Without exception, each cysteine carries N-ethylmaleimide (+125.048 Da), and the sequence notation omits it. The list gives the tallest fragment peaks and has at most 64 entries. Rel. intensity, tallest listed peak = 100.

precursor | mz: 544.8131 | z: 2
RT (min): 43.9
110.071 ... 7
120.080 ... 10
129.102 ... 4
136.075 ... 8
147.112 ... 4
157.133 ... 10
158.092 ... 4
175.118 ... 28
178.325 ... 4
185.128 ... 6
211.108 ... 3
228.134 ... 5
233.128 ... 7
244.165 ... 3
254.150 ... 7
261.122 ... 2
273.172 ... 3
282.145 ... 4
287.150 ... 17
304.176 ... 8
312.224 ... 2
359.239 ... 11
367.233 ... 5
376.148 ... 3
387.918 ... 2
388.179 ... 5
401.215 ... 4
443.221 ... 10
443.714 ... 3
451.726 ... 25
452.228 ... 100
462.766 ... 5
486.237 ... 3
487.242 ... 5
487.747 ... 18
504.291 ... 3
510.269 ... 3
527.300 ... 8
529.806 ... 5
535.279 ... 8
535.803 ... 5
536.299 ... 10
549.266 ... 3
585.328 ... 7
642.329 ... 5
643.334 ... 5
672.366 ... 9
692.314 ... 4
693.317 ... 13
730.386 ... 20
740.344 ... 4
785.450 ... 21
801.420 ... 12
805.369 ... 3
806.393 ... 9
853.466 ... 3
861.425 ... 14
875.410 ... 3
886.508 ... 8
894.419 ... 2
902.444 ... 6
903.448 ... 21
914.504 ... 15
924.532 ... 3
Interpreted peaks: 120.080 [immonium F] | 158.092 [y1-NH3] | 175.118 [y1] | 287.150 [b2-NH3] | 304.176 [b2] | 359.239 [y3] | 401.215 [b7++] | 462.766 [y8-NH3++] | 504.291 [b4] | 535.803 [parent-H2O++] | 536.299 [parent-NH3++] | 585.328 [y5] | 672.366 [y6] | 730.386 [b6] | 785.450 [y7] | 801.420 [b7] | 886.508 [a8] | 914.504 [b8] | 924.532 [y8-NH3]
Best candidate: FRISPEAIR
How sure: 99%
Modifications: none
Explained intensity: 34%
Cleavages seen: 6 of 8
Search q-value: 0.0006
Precursor neutral mass: 1087.612 Da
Residues the ladder does not order: F1-R2, P5-E6

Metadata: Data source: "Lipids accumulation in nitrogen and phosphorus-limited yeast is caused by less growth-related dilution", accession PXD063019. Organisms in this study: Yarrowia lipolytica and Rhodotorula toruloides. Sample details: strain: IFO0880; material: cells; method: label-free data-dependent acquisition, Orbitrap Fusion Lumos. Digestion protease: trypsin. Note that fragmentation was by HCD.